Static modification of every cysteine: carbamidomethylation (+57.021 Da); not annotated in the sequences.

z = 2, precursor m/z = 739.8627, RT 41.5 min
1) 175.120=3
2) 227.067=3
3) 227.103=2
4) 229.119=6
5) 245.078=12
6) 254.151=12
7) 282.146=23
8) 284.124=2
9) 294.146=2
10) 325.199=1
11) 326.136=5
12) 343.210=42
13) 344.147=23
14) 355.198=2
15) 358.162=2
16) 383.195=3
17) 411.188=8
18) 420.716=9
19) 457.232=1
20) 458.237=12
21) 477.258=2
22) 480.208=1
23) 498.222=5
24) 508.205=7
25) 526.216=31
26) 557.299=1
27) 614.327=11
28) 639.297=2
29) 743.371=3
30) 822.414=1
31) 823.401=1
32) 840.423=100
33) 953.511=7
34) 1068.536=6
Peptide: (pyro)-QAVEDLPEGVDPAR
Estimated probability: 0.99
PTMs: cyclisation to pyroglutamate on the N-terminus
Calculated mass: 1477.7049 Da
Error: +4.0 ppm
Explained intensity: 98%
From protein: Villin-like protein (VILL, O15195)
Protein positions: 804-817
Taxon: Homo sapiens
Measured neutral mass: 1477.711 Da
Matched peaks:
175.120  y1
227.067  int. ED-18
227.103  int. PE
229.119  int. VE
245.078  int. ED
254.151  a3
282.146  b3
284.124  int. PEG
325.199  y3-18
326.136  int. VED-18
343.210  y3
344.147  int. VED
358.162  int. EDL
383.195  a4
411.188  b4
420.716  y8^2
457.232  int. VEDL
458.237  y4
477.258  y9^2
498.222  a5
508.205  b5-18
526.216  b5
614.327  y6
639.297  b6
743.371  y7
822.414  y8-18
823.401  y8-17
840.423  y8
953.511  y9
1068.536  y10

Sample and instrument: The sample under study is from Homo sapiens. Fragmentation method: HCD.